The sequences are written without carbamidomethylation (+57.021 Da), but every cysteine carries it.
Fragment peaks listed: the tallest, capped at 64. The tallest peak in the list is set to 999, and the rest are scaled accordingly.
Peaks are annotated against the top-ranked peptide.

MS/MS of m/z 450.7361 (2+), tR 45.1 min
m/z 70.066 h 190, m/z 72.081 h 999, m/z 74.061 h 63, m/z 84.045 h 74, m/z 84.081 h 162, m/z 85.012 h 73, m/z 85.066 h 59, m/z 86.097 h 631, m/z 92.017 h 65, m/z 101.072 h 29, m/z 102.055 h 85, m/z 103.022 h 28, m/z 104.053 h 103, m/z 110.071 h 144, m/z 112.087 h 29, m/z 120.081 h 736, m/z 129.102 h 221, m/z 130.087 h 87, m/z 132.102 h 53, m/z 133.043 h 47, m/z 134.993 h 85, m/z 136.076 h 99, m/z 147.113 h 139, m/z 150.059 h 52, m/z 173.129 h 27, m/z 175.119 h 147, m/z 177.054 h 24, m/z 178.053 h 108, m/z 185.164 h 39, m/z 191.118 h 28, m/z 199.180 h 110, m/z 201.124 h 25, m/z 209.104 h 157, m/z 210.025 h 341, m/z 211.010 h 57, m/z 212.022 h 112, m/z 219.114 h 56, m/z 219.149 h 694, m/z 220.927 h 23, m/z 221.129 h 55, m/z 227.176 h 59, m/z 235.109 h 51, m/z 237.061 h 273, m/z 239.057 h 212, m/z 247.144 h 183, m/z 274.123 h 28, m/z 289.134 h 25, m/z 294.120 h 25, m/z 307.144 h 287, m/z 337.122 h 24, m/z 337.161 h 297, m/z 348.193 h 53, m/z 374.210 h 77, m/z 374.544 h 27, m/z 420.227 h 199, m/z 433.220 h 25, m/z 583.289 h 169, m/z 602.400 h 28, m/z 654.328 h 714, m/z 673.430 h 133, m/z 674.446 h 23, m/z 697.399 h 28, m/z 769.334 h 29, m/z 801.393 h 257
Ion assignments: immonium V at 72.081 | immonium F at 120.081 | y5+ at 654.328 | a2+ at 219.149 | immonium L/I at 86.097 | y2+ at 307.144 | y6+ at 801.393 | y1-H2O+ at 129.102 | y3+ at 420.227 | b2+ at 247.144 | y4+ at 583.289 | immonium K-NH3 at 84.081 | y1+ at 147.113 | immonium Y at 136.076 | y1-NH3+ at 130.087 | FA internal at 219.114 | AYL internal at 348.193 | AY internal at 235.109 | immonium C(cam) at 133.043 | LC internal at 274.123 | FA-CO internal at 191.118 | y2-H2O+ at 289.134
Peptide: VFAYLCK (confidence 0.99)
Theoretical neutral mass: 899.4575 Da; Mass error: +0.2 ppm; From protein: Centrosomal protein of 70 kDa (CEP70, Q8NHQ1); Location: 196-202; Protein's organism: Homo sapiens; Stretches of unproven order: none

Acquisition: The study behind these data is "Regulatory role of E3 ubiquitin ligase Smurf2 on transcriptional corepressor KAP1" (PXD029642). Source organism: Homo sapiens. Sample conditions: strain: HEK293T; material: cells; genotype: FLAG-KAP1 overexpression. Peptides were produced with trypsin as the protease. The spectra come from Q Exactive, and fragmentation was by HCD.